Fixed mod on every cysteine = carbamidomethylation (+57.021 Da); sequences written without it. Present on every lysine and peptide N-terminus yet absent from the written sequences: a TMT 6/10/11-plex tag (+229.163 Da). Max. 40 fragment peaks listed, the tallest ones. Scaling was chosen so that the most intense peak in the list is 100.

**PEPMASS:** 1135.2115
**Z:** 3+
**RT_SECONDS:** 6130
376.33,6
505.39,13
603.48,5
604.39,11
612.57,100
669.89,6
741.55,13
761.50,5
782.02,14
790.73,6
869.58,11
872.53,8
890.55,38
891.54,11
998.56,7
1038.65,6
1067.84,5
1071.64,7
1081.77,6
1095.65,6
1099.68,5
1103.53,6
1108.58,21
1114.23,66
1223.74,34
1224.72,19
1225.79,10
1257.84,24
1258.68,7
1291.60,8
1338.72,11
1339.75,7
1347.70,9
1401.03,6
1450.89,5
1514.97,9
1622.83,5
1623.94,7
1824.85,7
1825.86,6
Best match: EITTSEPGSSEM(ox)GASDQLDPQEGAHVEK 90%
PTMs: oxidation on M12
Molecular formula: C135[13C]8H229N35[15N]2O56S
Calculated mass: 3402.6139 Da
Error: -0.4 ppm
Matched intensity: 69%
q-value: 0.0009
Protein's organism: Mus musculus
Precursor neutral mass: 3402.613 Da
Order not shown by the fragments: E1-S5, P7-E11, M12-A14, S15-D16, Q17-L18, P20-Q21, G23-A24
Peak assignments:
y1	376.33
y2	505.39
y3	604.39
y9^2	612.57
y10^2	669.89
y4	741.55
b5	761.50
y12^2	790.73
y6	869.58
b6-H2O	872.53
b6	890.55
y7	998.56
y8-H2O	1108.58
y9	1223.74
y9 isotope	1224.72
y22^2	1257.84
y10	1338.72
y10 isotope	1339.75
b11	1347.70
b25^2	1401.03
b27^2	1514.97
b14	1622.83
b16	1824.85
b16 isotope	1825.86

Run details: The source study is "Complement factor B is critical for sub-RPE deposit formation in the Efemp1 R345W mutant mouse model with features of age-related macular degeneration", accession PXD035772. The sample analysed here came from Mus musculus. Protein cleavage by trypsin. The spectra come from Orbitrap Fusion Lumos, and fragmentation was by CID. Expect fragment mass errors of up to 0.5 m/z.